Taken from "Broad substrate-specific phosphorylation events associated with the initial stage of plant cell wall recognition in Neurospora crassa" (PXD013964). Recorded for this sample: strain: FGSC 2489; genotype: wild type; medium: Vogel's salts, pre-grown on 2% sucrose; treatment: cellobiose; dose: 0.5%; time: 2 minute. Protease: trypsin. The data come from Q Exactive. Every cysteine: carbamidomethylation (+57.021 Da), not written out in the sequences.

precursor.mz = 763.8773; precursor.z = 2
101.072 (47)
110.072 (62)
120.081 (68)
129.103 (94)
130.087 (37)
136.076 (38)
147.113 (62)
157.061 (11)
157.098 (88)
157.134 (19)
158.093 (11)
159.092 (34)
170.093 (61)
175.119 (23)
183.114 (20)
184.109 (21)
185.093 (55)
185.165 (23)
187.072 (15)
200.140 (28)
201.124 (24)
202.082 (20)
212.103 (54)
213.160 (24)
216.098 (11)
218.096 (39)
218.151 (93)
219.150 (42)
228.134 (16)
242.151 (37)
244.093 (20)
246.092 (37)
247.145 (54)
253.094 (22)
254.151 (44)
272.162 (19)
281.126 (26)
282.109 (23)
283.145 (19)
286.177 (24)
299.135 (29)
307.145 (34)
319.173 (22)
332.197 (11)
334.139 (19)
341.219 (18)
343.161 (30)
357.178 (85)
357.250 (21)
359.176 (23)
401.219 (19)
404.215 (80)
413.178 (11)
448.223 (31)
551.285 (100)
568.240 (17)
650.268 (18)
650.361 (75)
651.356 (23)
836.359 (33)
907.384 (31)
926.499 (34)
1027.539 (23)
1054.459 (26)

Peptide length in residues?
Length: 14 residues.

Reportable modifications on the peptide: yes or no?
None to report.

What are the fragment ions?
120.081 imm F
129.103 y_1-H2O
130.087 y_1-NH3
136.076 imm Y
147.113 y_1
157.098 a_2
185.093 b_2
200.140 y_2-H2O
201.124 y_2-NH3
218.151 y_2
281.126 b_3-H2O
282.109 b_3-NH3
299.135 b_3
334.139 internal FGE
404.215 y_4
413.178 internal PNSN
551.285 y_5
650.361 y_6
926.499 y_8
1027.539 y_9

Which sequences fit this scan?
SPNSNTYIVFGEAK - near certain

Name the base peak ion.
The ion y_5 accounts for m/z 551.285: the last 5 residues (FGEAK), charge 1+.

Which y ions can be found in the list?
y1, y2, y4, y5, y6, y8 and y9.